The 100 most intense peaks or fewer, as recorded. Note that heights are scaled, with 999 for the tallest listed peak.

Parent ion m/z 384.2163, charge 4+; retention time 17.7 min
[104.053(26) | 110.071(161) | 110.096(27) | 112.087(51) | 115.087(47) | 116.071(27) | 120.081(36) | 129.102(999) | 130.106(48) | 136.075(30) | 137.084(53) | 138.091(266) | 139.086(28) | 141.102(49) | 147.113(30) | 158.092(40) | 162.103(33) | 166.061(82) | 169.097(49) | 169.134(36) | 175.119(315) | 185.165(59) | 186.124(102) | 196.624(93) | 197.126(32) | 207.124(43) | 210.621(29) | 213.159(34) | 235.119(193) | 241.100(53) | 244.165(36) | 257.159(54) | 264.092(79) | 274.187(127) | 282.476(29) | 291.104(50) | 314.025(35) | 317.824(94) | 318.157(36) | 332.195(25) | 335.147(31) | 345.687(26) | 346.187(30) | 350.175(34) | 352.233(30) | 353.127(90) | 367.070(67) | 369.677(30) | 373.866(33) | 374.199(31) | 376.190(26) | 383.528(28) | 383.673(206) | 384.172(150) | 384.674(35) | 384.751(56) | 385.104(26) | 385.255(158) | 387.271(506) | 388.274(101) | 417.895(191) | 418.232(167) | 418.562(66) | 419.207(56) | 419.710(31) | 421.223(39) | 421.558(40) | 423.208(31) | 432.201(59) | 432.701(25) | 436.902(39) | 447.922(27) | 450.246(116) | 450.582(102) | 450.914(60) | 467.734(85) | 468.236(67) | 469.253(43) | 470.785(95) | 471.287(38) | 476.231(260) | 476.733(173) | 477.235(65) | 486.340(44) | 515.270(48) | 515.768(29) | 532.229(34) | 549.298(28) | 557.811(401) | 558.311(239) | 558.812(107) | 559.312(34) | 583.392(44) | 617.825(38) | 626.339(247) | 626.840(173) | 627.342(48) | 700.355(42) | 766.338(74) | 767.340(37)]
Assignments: 110.071 (imm H), 112.087 (imm R-17), 158.092 (y1-17), 169.097 (b2-17), 175.119 (y1), 185.165 (VL-28 internal), 186.124 (b2), 207.124 (PH-28 internal), 210.621 (b4^2+), 213.159 (VL internal), 235.119 (PH internal), 257.159 (y2-17), 274.187 (y2), 317.824 (b8^3+), 318.157 (b8^3+ M+1), 350.175 (b9^3+), 387.271 (y3), 388.274 (y3 M+1), 417.895 (y10^3+), 418.232 (y10^3+ M+1), 419.207 (b7^2+), 419.710 (b7^2+ M+1), 450.246 (y11^3+), 450.582 (y11^3+ M+1), 450.914 (y11^3+ M+2), 470.785 (y8^2+), 471.287 (y8^2+ M+1), 476.231 (b8^2+), 476.733 (b8^2+ M+1), 477.235 (b8^2+ M+2), 486.340 (y4), 532.229 (C(pam)SRN internal), 549.298 (y9-17^2+), 557.811 (y9^2+), 558.311 (y9^2+ M+1), 558.812 (y9^2+ M+2), 559.312 (y9^2+ M+3), 583.392 (y5), 617.825 (y10-17^2+), 626.339 (y10^2+), 626.840 (y10^2+ M+1), 627.342 (y10^2+ M+2), 766.338 (PHC(pam)SRN internal), 767.340 (PHC(pam)SRN internal M+1)
Rank 1: GKPHC(pam)SRNPVLVR 0.90
Mods: propionamide on C5 | Elemental formula: C65H112N24O17S | Precursor error: +0.2 ppm | Backbone bonds with an ion: 10 of 12 | Source protein: Large ribosomal subunit protein eL6 (RPL6, Q02878) | Neutral mass: 1532.836 Da | Order not shown by the fragments: G1-K2, S6-R7

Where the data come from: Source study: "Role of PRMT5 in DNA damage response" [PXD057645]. Material from Homo sapiens was analysed. enzyme=trypsin. The peptide ions were fragmented by HCD; the mass spectrometer was Orbitrap Exploris 240.